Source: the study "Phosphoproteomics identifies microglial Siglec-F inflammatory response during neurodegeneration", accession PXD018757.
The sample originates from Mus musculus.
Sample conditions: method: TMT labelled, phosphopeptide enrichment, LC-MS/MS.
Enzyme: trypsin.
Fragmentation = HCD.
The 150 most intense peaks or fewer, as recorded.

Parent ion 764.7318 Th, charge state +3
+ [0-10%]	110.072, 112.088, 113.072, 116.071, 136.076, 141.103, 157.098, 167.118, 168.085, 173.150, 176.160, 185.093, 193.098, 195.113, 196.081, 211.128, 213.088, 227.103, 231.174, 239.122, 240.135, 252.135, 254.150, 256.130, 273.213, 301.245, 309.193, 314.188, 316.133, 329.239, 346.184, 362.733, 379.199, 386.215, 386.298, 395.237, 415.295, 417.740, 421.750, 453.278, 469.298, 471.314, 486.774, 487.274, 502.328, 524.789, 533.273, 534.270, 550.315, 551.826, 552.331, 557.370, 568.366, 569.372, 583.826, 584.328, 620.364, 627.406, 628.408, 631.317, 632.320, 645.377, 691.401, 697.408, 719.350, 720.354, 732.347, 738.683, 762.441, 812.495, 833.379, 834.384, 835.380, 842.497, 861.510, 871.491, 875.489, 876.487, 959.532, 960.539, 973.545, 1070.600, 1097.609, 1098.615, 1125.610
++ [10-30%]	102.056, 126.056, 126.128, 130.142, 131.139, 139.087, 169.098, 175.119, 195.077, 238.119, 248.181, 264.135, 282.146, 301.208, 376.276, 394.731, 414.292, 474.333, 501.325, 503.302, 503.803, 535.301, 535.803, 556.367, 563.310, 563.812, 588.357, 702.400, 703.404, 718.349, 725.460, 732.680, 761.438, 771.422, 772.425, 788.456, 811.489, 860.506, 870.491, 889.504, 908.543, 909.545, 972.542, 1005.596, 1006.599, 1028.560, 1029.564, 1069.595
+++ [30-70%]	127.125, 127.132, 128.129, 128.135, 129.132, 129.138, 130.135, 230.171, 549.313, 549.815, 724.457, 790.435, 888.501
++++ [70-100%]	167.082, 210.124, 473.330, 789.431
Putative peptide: [TMT6plex]-ALSSGGSVAS[Phospho]PPPSPAM[Oxidation]PK[TMT6plex] [99%]
Modified residues: a TMT 6/10/11-plex tag on the N-terminus, phosphorylation on S10, oxidation on M17 and a TMT 6/10/11-plex tag on K19 | Explained intensity: 71% | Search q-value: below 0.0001 | Protein match: GRB10-interacting GYF protein 1 (Gigyf1, Q99MR1) | Stretches of unproven order: none
Annotated peaks: 376.276: y1 | 473.330: y2 | 620.364: y3 | 691.401: y4 | 788.456: y5 | 394.731: y5²⁺ | 875.489: y6 | 972.542: y7 | 486.774: y7²⁺ | 1069.595: y8 | 535.301: y8²⁺ | 583.826: y9²⁺ | 301.208: b1 | 414.292: b2 | 501.325: b3 | 588.357: b4 | 645.377: b5 | 702.400: b6 | 789.431: b7 | 888.501: b8 | 959.532: b9 | 556.367: y3-CH4SO | 627.406: y4-CH4SO | 724.457: y5-CH4SO | 362.733: y5-CH4SO²⁺ | 386.215: y5-NH3²⁺ | 811.489: y6-CH4SO | 908.543: y7-CH4SO | 1005.596: y8-CH4SO | 503.302: y8-CH4SO²⁺ | 551.826: y9-CH4SO²⁺ | 771.422: b7-H2O | 870.491: b8-H2O | 1028.560: b10-H3PO4 | 1125.610: b11-H3PO4 | 273.213: a1 | 386.298: a2 | 761.438: a7 | 860.506: a8 | 238.119: int. SPA-H2O | 256.130: int. SPA | 264.135: int. PPS-H2O | 282.146: int. PPS | 316.133: int. PAM[Oxidation] | 379.199: int. PPPS | 230.171: tag ion | 126.128: tag reporter | 127.125: tag reporter | 127.132: tag reporter | 128.129: tag reporter | 128.135: tag reporter | 129.132: tag reporter | 129.138: tag reporter | 130.135: tag reporter | 130.142: tag reporter | 131.139: tag reporter | 231.174: tag ion M+1 | 239.122: int. SPA-H2O M+1 | 395.237: y5²⁺ M+1 | 415.295: b2 M+1 | 474.333: y2 M+1 | 487.274: y7²⁺ M+1 | 502.328: b3 M+1 | 503.803: y8-CH4SO²⁺ M+1 | 535.803: y8²⁺ M+1 | 552.331: y9-CH4SO²⁺ M+1 | 557.370: y3-CH4SO M+1 | 584.328: y9²⁺ M+1 | 628.408: y4-CH4SO M+1 | 703.404: b6 M+1 | 725.460: y5-CH4SO M+1 | 762.441: a7 M+1 | 772.425: b7-H2O M+1 | 790.435: b7 M+1 | 812.495: y6-CH4SO M+1 | 861.510: a8 M+1 | 871.491: b8-H2O M+1 | 876.487: y6 M+1 | 889.504: b8 M+1 | 909.545: y7-CH4SO M+1 | 960.539: b9 M+1 | 973.545: y7 M+1 | 1006.599: y8-CH4SO M+1 | 1029.564: b10-H3PO4 M+1 | 1070.600: y8 M+1